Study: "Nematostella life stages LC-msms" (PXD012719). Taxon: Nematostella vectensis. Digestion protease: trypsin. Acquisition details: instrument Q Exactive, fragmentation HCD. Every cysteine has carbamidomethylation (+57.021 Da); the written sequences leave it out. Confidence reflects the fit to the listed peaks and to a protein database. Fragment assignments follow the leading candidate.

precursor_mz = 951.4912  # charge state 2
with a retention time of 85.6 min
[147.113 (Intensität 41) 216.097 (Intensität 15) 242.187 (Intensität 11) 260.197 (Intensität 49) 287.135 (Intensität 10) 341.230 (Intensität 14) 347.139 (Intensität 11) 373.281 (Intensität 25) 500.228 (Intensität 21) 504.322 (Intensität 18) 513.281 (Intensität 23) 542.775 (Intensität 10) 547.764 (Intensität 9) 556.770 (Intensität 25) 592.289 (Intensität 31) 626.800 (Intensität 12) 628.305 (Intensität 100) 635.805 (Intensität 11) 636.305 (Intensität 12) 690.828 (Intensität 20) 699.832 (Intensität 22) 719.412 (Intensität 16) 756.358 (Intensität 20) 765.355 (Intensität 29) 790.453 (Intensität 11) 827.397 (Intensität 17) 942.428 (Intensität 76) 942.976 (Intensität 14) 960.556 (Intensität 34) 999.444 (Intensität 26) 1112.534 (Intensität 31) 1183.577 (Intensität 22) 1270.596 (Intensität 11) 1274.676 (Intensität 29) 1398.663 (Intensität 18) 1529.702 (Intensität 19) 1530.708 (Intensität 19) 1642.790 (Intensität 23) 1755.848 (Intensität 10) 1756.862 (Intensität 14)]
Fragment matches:
147.113,y1
216.097,int. SQ
242.187,y2-18
260.197,y2
287.135,int. ASQ
341.230,b3
347.139,int. SQM
373.281,y3
500.228,b11^2+
504.322,y4
513.281,b5
547.764,b12-18^2+
556.770,b12^2+
592.289,b13^2+
626.800,b14-18^2+
628.305,b6
635.805,b14^2+
636.305,b14^2+ M+1
690.828,b15-18^2+
699.832,b15^2+
719.412,y6
756.358,b8
765.355,b16^2+
790.453,y7
827.397,b9
942.428,b10
942.976,precursor-17^2+
960.556,y9
999.444,b11
1112.534,b12
1183.577,b13
1270.596,b14
1274.676,y13
1398.663,b15
1529.702,b16
1530.708,b16 M+1
1642.790,b17
Sequences that fit:
- AIRGDDGAADGLASQMLLK [very strong, 99%]
Molecular formula: C79H136N24O28S | Error: +0.1 ppm | Matched intensity: 96% | Bond coverage: 14 of 18 | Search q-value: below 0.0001 | Measured neutral mass: 1900.968 Da